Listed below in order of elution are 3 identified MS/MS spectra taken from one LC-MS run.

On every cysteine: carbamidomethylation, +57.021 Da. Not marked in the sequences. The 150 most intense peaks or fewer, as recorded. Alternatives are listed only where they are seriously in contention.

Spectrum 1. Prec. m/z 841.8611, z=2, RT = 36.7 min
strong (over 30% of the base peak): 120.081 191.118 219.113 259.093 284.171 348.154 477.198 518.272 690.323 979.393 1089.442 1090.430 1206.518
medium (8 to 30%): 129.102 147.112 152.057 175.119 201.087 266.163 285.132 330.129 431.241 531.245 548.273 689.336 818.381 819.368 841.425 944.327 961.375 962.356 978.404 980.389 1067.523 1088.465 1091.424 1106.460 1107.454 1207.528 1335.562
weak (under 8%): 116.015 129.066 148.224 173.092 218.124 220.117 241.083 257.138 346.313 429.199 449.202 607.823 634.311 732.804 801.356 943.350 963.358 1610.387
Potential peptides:
- FAEEVQCEGN[Deamidated]SFHK - firm, 99%
PTMs: deamidation on N10 | Protein: Cysteine and glycine-rich protein 1 (CSRP1, P21291) | Residues whose order the peaks leave open: F1-A2, G9-N10
Peaks accounted for: 120.081 [imm F] | 129.102 [y1-H2O] | 147.112 [y1] | 173.092 [AE-CO internal] | 191.118 [a2] | 201.087 [AE internal] | 219.113 [b2] | 220.117 [b2 13C] | 241.083 [EE-H2O internal] | 257.138 [FH-CO internal] | 259.093 [EE internal] | 266.163 [y2-H2O] | 284.171 [y2] | 285.132 [FH internal] | 330.129 [AEE internal] | 348.154 [b3] | 429.199 [AEEV internal] | 431.241 [y3] | 449.202 [a4] | 477.198 [b4] | 518.272 [y4] | 690.323 [y6] | 732.804 [y12^2+] | 801.356 [y7-H2O] | 819.368 [y7] | 961.375 [y8-H2O] | 979.393 [y8] | 980.389 [y8 13C] | 1089.442 [y9-H2O] | 1090.430 [y9-NH3] | 1091.424 [y9-NH3 13C] | 1107.454 [y9] | 1206.518 [y10] | 1207.528 [y10 13C] | 1335.562 [y11]

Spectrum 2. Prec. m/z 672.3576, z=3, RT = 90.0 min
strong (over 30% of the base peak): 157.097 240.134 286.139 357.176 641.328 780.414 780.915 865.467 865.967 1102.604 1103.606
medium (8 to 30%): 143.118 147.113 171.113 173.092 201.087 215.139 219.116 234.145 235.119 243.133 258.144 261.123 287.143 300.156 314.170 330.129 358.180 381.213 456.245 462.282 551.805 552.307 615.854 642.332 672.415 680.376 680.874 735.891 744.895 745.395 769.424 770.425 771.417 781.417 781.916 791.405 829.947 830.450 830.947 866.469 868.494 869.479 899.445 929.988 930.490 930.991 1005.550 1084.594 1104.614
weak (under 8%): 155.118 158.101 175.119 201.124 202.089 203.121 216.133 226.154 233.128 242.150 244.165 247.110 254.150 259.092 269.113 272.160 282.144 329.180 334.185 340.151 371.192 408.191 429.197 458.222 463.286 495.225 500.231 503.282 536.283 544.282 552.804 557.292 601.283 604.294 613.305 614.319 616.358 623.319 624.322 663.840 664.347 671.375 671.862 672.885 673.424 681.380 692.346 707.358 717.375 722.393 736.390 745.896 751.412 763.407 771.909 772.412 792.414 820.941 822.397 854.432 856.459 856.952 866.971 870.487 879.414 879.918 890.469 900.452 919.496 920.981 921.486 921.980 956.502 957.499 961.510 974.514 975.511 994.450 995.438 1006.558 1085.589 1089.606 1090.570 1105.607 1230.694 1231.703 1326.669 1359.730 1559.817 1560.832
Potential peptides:
- [Carbamyl]-LEAVAEEKPHVKPYFSK - firm, 99%
PTMs: carbamylation on the N-terminus | Protein: Myosin light chain kinase, smooth muscle (MYLK, Q15746) | Residues whose order the peaks leave open: P13-Y14
Peaks accounted for: 143.118 [AV-CO internal] | 147.113 [y1] | 157.097 [b1] | 158.101 [b1 13C] | 171.113 [AV internal] | 173.092 [EA-CO internal] | 201.087 [EA internal] | 202.089 [EA internal 13C] | 216.133 [y2-H2O] | 226.154 [KP internal] | 233.128 [PY-CO internal] | 234.145 [y2] | 235.119 [PH internal] | 242.150 [AVA internal] | 258.144 [a2] | 259.092 [EE internal] | 261.123 [PY internal] | 282.144 [EAV-H2O internal] | 286.139 [b2] | 287.143 [b2 13C] | 300.156 [EAV internal] | 329.180 [a3] | 330.129 [AEE internal] | 334.185 [PHV internal] | 357.176 [b3] | 358.180 [b3 13C] | 371.192 [EAVA internal] | 381.213 [y3] | 408.191 [PYF internal] | 429.197 [VAEE internal] | 456.245 [b4] | 458.222 [AEEK internal] | 462.282 [KPHV internal] | 463.286 [KPHV internal 13C] | 495.225 [PYFS internal] | 503.282 [y8^2+] | 536.283 [KPYF internal] | 551.805 [y9^2+] | 552.307 [y9^2+ 13C] | 552.804 [y9^2+ 13C2] | 615.854 [y10^2+] | 616.358 [y10^2+ 13C] | 623.319 [y5-H2O] | 624.322 [y5-H2O 13C] | 641.328 [y5] | 642.332 [y5 13C] | 680.376 [y11^2+] | 680.874 [y11^2+ 13C] | 681.380 [y11^2+ 13C2] | 722.393 [PHVKPY internal] | 735.891 [y12-H2O^2+] | 736.390 [y12-H2O^2+ 13C] | 744.895 [y12^2+] | 745.395 [y12^2+ 13C] | 745.896 [y12^2+ 13C2] | 751.412 [y6-H2O] | 769.424 [y6] | 770.425 [y6 13C] | 780.414 [y13^2+] | 780.915 [y13^2+ 13C] | 781.417 [y13^2+ 13C2] | 781.916 [y13^2+ 13C3] | 820.941 [y14-H2O^2+] | 829.947 [y14^2+] | 830.450 [y14^2+ 13C] | 830.947 [y14^2+ 13C2] | 856.459 [y15-H2O^2+] | 865.467 [y15^2+] | 865.967 [y15^2+ 13C] | 866.469 [y15^2+ 13C2] | 866.971 [y15^2+ 13C3] | 868.494 [y7] | 920.981 [y16-H2O^2+] | 921.486 [y16-H2O^2+ 13C] | 921.980 [y16-H2O^2+ 13C2] | 929.988 [y16^2+] | 930.490 [y16^2+ 13C] | 930.991 [y16^2+ 13C2] | 1005.550 [y8] | 1006.558 [y8 13C] | 1084.594 [y9-H2O] | 1085.589 [y9-H2O 13C] | 1102.604 [y9] | 1103.606 [y9 13C] | 1104.614 [y9 13C2] | 1230.694 [y10] | 1231.703 [y10 13C] | 1359.730 [y11] | 1559.817 [y13] | 1560.832 [y13 13C]

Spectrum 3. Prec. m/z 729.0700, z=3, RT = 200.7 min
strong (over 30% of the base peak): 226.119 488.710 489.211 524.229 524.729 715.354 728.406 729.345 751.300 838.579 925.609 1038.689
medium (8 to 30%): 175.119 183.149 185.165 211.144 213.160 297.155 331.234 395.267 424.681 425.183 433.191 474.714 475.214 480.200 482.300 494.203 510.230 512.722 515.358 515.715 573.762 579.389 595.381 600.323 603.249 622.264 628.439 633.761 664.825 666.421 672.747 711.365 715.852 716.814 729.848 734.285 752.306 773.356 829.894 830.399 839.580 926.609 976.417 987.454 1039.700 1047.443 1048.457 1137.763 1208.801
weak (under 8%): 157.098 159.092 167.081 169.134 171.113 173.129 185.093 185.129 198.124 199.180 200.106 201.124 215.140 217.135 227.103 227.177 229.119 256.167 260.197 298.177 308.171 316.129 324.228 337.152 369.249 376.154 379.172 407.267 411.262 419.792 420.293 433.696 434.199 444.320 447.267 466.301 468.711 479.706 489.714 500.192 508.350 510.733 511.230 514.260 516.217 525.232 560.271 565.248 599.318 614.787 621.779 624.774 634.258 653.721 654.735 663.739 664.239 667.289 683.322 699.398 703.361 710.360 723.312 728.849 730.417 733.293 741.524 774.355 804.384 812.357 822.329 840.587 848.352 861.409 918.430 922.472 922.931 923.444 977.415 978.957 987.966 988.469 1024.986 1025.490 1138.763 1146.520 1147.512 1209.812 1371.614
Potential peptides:
- PSGHDQEPQAVLSPLIAIALK with an M+1 precursor - good, 90%
PTMs: none | Protein: Phosphoglucomutase-like protein 5 (PGM5, Q15124) | Residues whose order the peaks leave open: P1-S2, G3-H4, L20-K21
Peaks accounted for: 157.098 [a2] | 167.081 [b2-H2O] | 171.113 [AV internal] | 173.129 [LS-CO internal] | 183.149 [PL-CO internal] | 185.093 [b2] | 185.129 [IA internal] | 185.165 [VL-CO internal] | 198.124 [PQ-CO internal] | 199.180 [LI-CO internal] | 201.124 [LS internal] | 211.144 [PL internal] | 213.160 [VL internal] | 226.119 [PQ internal] | 227.103 [EP internal] | 227.177 [LI internal] | 256.167 [AIA internal] | 260.197 [y2] | 297.155 [PQA internal] | 298.177 [LSP internal] | 324.228 [PLI internal] | 331.234 [y3] | 369.249 [IAIA internal] | 376.154 [b7^2+] | 379.172 [b4] | 395.267 [PLIA internal] | 411.262 [LSPL internal] | 419.792 [y8^2+] | 420.293 [y8^2+ 13C] | 424.681 [b8^2+] | 425.183 [b8^2+ 13C] | 444.320 [y4] | 479.706 [b9-H2O^2+] | 480.200 [b9-NH3^2+] | 488.710 [b9^2+] | 489.211 [b9^2+ 13C] | 489.714 [b9^2+ 13C2] | 494.203 [b5] | 508.350 [PLIAI internal] | 515.358 [y5] | 515.715 [b10-NH3^2+] | 516.217 [b10-NH3^2+ 13C] | 524.229 [b10^2+] | 524.729 [b10^2+ 13C] | 525.232 [b10^2+ 13C2] | 565.248 [b11-NH3^2+] | 573.762 [b11^2+] | 579.389 [PLIAIA internal] | 622.264 [b6] | 628.439 [y6] | 723.312 [a7] | 733.293 [b7-H2O] | 741.524 [y7] | 751.300 [b7] | 752.306 [b7 13C] | 838.579 [y8] | 839.580 [y8 13C] | 840.587 [y8 13C2] | 848.352 [b8] | 925.609 [y9] | 926.609 [y9 13C] | 976.417 [b9] | 977.415 [b9 13C] | 1038.689 [y10] | 1039.700 [y10 13C] | 1047.443 [b10] | 1137.763 [y11] | 1138.763 [y11 13C] | 1146.520 [b11] | 1208.801 [y12] | 1209.812 [y12 13C]

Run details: Biological source: Homo sapiens. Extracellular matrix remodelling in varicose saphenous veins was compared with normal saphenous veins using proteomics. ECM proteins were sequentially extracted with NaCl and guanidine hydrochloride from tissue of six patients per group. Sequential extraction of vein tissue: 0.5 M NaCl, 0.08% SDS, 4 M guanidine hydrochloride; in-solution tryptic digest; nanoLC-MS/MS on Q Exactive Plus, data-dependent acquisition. The sample: material: saphenous vein tissue; clinical group: varicose vein; extract: 0.5 M NaCl extract. Spectra were acquired by HCD fragmentation.